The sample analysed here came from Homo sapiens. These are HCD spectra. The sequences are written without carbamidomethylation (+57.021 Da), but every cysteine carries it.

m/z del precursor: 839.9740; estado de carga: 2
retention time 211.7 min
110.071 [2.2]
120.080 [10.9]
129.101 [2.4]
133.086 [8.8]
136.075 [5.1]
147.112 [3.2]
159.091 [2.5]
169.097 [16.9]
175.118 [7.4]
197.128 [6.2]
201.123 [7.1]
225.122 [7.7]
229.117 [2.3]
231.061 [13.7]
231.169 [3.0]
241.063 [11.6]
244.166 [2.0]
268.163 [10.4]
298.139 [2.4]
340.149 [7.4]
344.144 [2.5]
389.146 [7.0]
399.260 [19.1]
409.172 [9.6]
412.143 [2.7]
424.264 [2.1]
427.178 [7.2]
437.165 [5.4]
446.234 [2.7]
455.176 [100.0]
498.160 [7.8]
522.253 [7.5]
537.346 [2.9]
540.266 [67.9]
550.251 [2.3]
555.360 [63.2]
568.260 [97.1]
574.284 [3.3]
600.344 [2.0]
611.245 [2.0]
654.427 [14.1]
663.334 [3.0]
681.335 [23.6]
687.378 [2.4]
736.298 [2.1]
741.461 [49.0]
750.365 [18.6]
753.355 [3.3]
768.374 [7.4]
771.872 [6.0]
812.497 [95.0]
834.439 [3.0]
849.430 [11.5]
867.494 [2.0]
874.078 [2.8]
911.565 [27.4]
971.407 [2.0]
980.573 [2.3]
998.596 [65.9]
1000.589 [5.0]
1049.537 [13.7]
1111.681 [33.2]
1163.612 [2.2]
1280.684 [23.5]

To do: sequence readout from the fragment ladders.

In neutral form, the 2+ precursor at m/z 839.9740 has a mass of 1677.933 Da.

y series (read from the C-terminus; start 19.018, water plus a proton):
y2 231.169: +212.151 = possibly L/I + V
y4 399.260: +168.091 = possibly A + P
y5 555.360: +156.100 = R
y6 654.427: +99.067 = V
y7 741.461: +87.034 = S
y8 812.497: +71.036 = A
y9 911.565: +99.068 = V
y10 998.596: +87.031 = S
y11 1111.681: +113.085 = L/I
Remainder from the last y ion to MH+: 567.26 = a gap that this step does not resolve

b series | from N-terminus | start H+ (1.007):
b ion 225.122: +224.115 = a gap that this step does not resolve
b ion 340.149: +115.027 = D
b ion 455.176: +115.027 = D
b ion 568.260: +113.084 = L/I
b ion 768.374: +200.114 = possibly L/I + S, or T + V
b ion 1280.684: +512.310 = a gap that this step does not resolve

From these steps alone: [gap 224.115]DDLLSVASVR[gap 168.091][gap 212.151]. L is written for L/I.

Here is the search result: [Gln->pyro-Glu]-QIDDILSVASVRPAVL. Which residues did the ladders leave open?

224.115: [Gln->pyro-Glu]-QI, 224.116 by calculation
168.091: PA, 168.090 by calculation
212.151: VL, 212.152 by calculation
Calculated mass 1677.930 Da; observed 1677.933 Da.

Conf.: confident, 99%
Peaks accounted for: 169.097 [PA internal], 197.128 [a2], 201.123 [LS internal], 225.122 [b2], 229.117 [ID internal], 231.061 [DD internal], 231.169 [y2], 268.163 [PAV internal], 340.149 [b3], 344.144 [IDD internal], 399.260 [y4], 424.264 [VRPA internal], 427.178 [a4], 437.165 [b4-H2O], 455.176 [b4], 540.266 [a5], 550.251 [b5-H2O], 555.360 [y5], 568.260 [b5], 654.427 [y6], 663.334 [b6-H2O], 741.461 [y7], 750.365 [b7-H2O], 768.374 [b7], 812.497 [y8], 849.430 [b8-H2O], 911.565 [y9], 998.596 [y10], 1111.681 [y11], 1280.684 [b12]